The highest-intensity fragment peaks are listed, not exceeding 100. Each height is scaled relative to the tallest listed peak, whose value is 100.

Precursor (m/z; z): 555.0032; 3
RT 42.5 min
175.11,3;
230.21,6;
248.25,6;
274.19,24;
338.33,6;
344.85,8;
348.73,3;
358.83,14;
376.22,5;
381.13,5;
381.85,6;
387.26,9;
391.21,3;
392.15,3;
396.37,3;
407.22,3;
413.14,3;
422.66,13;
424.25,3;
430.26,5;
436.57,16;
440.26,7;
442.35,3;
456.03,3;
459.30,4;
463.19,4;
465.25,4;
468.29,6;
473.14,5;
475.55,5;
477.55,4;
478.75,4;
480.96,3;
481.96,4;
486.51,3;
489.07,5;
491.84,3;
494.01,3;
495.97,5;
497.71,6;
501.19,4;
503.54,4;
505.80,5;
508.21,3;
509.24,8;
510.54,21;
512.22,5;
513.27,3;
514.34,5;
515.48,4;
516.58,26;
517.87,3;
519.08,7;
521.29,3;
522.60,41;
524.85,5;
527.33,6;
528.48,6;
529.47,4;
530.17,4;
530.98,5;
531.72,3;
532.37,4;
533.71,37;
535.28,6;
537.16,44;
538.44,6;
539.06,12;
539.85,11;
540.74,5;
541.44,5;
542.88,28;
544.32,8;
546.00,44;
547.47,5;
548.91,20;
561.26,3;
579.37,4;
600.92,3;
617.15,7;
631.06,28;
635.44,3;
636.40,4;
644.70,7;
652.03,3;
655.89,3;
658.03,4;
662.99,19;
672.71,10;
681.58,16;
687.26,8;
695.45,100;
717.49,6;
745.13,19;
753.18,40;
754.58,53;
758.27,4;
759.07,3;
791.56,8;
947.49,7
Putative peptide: [TMT6plex]-K[TMT6plex]EGVFAK[Acetyl]EVR
Confidence in the match: 0.99
Modified residues: a TMT 6/10/11-plex tag on the N-terminus, a TMT 6/10/11-plex tag on K1 and acetylation on K7
Calculated monoisotopic mass: 1661.9870 Da
Intensity explained: 29%
Backbone bonds with an ion: 8 of 9
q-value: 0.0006
Source protein: Fatty acid synthase (FASN, P49327)
Residues: 667-676
Measured neutral mass: 1661.988 Da
Identified fragments: 695.45 b8++; 546.00 b6++; 631.06 b7++; 274.19 y2+; 510.54 b5++; 745.13 b9++; 358.83 b2++; 539.06 y9++; 387.26 b3++ or y6-H2O++; 791.56 y6+; 947.49 y8+; 175.11 y1+

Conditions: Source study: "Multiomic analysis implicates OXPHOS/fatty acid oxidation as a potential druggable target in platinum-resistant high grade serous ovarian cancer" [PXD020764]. Sample: Homo sapiens. Conditions of this sample: material: cells; health: high grade serous ovarian cancer; extract: acetyl-lysine peptide enrichment (acetylome); multiplexed conditions: cell line pairs (platinum-sensitive and resistant), carboplatin 8 h, 24 h or vehicle, plus bridge channel. Proteolytic enzyme: trypsin. Fragment spectra were generated by CID and measured on Orbitrap Fusion. MS2 resolution: low (0.5 m/z tolerance).